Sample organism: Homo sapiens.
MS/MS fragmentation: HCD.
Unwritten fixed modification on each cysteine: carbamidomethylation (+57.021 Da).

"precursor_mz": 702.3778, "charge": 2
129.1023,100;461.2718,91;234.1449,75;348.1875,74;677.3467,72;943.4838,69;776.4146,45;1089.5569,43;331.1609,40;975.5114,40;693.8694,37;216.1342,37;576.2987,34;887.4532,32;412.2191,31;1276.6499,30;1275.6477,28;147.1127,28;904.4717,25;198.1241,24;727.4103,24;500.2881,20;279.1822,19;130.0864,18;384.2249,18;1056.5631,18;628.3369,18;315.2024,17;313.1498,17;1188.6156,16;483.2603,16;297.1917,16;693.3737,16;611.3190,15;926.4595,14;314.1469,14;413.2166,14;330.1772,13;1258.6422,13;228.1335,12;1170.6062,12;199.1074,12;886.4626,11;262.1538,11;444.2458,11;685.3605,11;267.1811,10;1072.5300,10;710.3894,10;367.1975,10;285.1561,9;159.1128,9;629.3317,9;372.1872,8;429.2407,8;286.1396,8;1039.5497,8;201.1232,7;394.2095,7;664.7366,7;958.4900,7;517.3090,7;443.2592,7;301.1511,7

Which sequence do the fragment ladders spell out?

Charge 2+ and m/z 702.3778 put the neutral mass of the precursor at 1402.741 Da.

Reading from the C-terminal end, the y series starts at water plus a proton (19.018):
y1 147.1127: +128.0949 = K
y2 234.1449: +87.0322 = S
y3 348.1875: +114.0426 = N
y4 461.2718: +113.0843 = L/I
y5 576.2987: +115.0269 = D
y6 677.3467: +101.0480 = T
y7 776.4146: +99.0679 = V
y8 904.4717: +128.0571 = Q
y9 975.5114: +71.0397 = A
y10 1089.5569: +114.0455 = N
y11 1188.6156: +99.0587 = V
y12 1275.6477: +87.0321 = S
Difference between MH+ and the last y ion: 128.10 = K

From the N-terminus, the b series, with one proton (1.007) as its origin:
b2 216.1342: +215.1269 = a mass that would fit K + S
b3 315.2024: +99.0682 = V
b4 429.2407: +114.0383 = N
b6 628.3369: +199.0962 = a mass that would fit A + Q
b7 727.4103: +99.0734 = V
b9 943.4838: +216.0735 = a mass that would fit D + T, or E + S
b10 1056.5631: +113.0793 = L/I
b11 1170.6062: +114.0431 = N
From the final b ion to the whole peptide (MH+ minus water): 215.13 = a mass that would fit K + S

The matching sequence is KSVNAQVTDINSK, which has a calculated mass of 1402.742 Da. These steps cannot tell L from I.

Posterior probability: 99%
Peak labels:
- 129.1023: y1-H2O+
- 130.0864: y1-NH3+
- 147.1127: y1+
- 198.1241: b2-H2O+
- 199.1074: b2-NH3+
- 201.1232: internal VT
- 216.1342: b2+
- 228.1335: internal QV
- 234.1449: y2+
- 285.1561: internal VNA
- 297.1917: b3-H2O+
- 301.1511: internal SVN
- 314.1469: internal NAQ
- 315.2024: b3+
- 330.1772: y3-H2O+
- 331.1609: y3-NH3+
- 348.1875: y3+
- 372.1872: internal SVNA
- 412.2191: b4-NH3+
- 413.2166: internal VNAQ
- 429.2407: b4+
- 443.2592: y4-H2O+
- 444.2458: y4-NH3+
- 461.2718: y4+
- 483.2603: b5-NH3+
- 576.2987: y5+
- 611.3190: b6-NH3+
- 628.3369: b6+
- 677.3467: y6+
- 693.3737: p-H2O++
- 693.8694: p-NH3++
- 710.3894: b7-NH3+
- 727.4103: b7+
- 776.4146: y7+
- 886.4626: y8-H2O+
- 887.4532: y8-NH3+
- 904.4717: y8+
- 926.4595: b9-NH3+
- 943.4838: b9+
- 958.4900: y9-NH3+
- 975.5114: y9+
- 1039.5497: b10-NH3+
- 1056.5631: b10+
- 1072.5300: y10-NH3+
- 1089.5569: y10+
- 1170.6062: b11+
- 1188.6156: y11+
- 1275.6477: y12+
- 1276.6499: y12+ isotope